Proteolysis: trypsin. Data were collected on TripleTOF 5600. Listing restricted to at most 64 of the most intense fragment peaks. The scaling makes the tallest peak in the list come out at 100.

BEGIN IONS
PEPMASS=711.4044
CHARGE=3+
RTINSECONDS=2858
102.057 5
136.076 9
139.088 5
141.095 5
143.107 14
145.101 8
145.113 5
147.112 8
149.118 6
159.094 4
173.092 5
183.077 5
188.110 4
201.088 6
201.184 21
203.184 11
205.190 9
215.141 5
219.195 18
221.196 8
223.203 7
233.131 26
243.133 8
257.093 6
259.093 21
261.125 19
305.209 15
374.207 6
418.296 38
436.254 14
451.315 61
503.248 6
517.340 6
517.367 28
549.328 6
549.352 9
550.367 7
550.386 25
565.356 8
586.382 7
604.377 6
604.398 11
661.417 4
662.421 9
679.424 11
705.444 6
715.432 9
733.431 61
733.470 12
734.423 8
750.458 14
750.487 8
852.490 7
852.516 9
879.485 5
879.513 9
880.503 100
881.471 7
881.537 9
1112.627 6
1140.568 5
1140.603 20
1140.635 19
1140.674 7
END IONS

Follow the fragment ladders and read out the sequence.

The uncharged mass of the precursor at m/z 711.4044 (3+) is 2131.191 Da.

In the y series, reading runs from the C-terminus and begins at water plus a proton (19.018):
y1 451.315: +432.297 = K(+304.21)
y2 550.386: +99.071 = V
y3 679.424: +129.038 = E
y4 750.458: +71.034 = A
y5 879.513: +129.055 = E
Remaining mass between the last y ion and MH+: 1252.69 = a gap of unknown composition

b series, reading in from the N-terminus, initial value a proton (1.007):
b1 418.296: +417.289 = L/I with the terminal +304.21
b2 517.367: +99.071 = V
b3 604.398: +87.031 = S
b4 733.431: +129.033 = E
b5 880.503: +147.072 = F
b7 1140.635: +260.132 = a gap that may be L/I + M(+15.99), or P + Y (this step gives no order)

Between the cleavages of b 1140.635 and y 879.513, by the precursor mass: 113.06 = L/I

Putting the steps together: (itraq8)-LVSEF[260.132 Da]LEAEVK(itraq8). This is not a full sequence. Read L as L or I.

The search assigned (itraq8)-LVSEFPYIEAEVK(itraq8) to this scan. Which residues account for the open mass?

- PY: calculated 260.116, observed 260.132
Total: 2131.203 Da calculated, 2131.191 Da from the precursor.

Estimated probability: 99%
Fragment matches: b5 at 880.503; y1 at 451.315; b4 at 733.431; b1 at 418.296; b2 at 517.367; y2 at 550.386; b7 at 1140.635; internal PY at 261.125; y4 at 750.458; b3 at 604.398; y3 at 679.424; imm(Y) at 136.076; a5 at 852.516; b4-H2O at 715.432; y5 at 879.513; internal IE at 243.133; b3-H2O at 586.382; internal PYIE at 503.248; a4 at 705.444; a7 at 1112.627; internal PYI at 374.207; internal EA at 201.088; internal EA-H2O at 183.077; internal EA-CO at 173.092; y3-H2O at 661.417